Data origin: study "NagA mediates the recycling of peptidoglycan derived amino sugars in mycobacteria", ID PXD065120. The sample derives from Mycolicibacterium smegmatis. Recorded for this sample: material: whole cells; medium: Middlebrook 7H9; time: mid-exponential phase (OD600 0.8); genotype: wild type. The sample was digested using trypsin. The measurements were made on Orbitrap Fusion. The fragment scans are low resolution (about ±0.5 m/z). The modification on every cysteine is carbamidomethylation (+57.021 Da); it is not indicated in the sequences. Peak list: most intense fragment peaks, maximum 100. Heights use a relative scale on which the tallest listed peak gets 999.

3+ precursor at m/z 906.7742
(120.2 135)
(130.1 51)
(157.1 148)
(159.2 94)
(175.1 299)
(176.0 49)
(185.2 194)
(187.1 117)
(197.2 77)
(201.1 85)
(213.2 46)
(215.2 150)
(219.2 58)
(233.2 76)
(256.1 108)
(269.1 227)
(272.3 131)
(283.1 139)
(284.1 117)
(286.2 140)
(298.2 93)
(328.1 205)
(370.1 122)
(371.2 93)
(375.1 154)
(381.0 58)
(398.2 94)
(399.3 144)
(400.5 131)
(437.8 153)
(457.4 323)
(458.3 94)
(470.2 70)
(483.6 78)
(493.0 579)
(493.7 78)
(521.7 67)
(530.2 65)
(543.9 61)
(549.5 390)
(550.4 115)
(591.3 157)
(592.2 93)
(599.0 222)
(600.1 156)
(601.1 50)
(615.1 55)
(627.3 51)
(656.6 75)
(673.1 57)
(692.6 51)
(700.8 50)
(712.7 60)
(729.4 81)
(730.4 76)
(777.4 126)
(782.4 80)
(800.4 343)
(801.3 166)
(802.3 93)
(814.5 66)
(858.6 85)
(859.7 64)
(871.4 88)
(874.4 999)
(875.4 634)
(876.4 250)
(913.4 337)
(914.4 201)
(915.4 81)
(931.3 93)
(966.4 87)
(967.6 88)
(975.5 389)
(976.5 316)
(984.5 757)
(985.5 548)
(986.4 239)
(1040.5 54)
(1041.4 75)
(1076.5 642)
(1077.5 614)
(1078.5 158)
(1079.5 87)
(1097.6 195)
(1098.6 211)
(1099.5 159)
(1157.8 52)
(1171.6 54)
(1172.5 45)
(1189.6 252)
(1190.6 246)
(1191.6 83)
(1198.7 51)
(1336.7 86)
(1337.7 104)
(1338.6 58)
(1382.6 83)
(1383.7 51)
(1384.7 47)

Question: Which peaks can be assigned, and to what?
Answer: 175.1 = y1 +R, 375.1 = y3 +AE, 591.3 = y5 +SE, 777.4 = y6 +W, 874.4 = y7 +P, 437.8 = y7(2+), 975.5 = y8 +T, 1076.5 = y9 +T, 1189.6 = y10 +L, 1336.7 = y11 +F, 269.1 = b2 +MH, 370.1 = b3 +T, 729.4 = b6 +TEE, 800.4 = b7 +A, 913.4 = b8 +L, 457.4 = b8(2+), 984.5 = b9 +A, 493.0 = b9(2+), 1097.6 = b10 +I, 549.5 = b10(2+), 599.0 = b11(2+) +V, 656.6 = b12(2+) +D, 1382.6 = b13 +A, 157.1 = y1-H2O, 286.2 = y2-H2O, 1171.6 = y10-H2O, 966.4 = b9-H2O, 120.2 = imm(F), 159.2 = imm(W), 801.3 = b7+i, 875.4 = y7+i, 914.4 = b8+i, 985.5 = b9+i, 1383.7 = b13+i

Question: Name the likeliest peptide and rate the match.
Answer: MHTTEEALAIVDAFLTTPWSEAER 99%

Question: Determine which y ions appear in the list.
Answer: y1, y3, y5, y6, y7, y8, y9, y10 and y11.

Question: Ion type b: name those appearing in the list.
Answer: b2, b3, b6, b7, b8, b9, b10, b11, b12 and b13.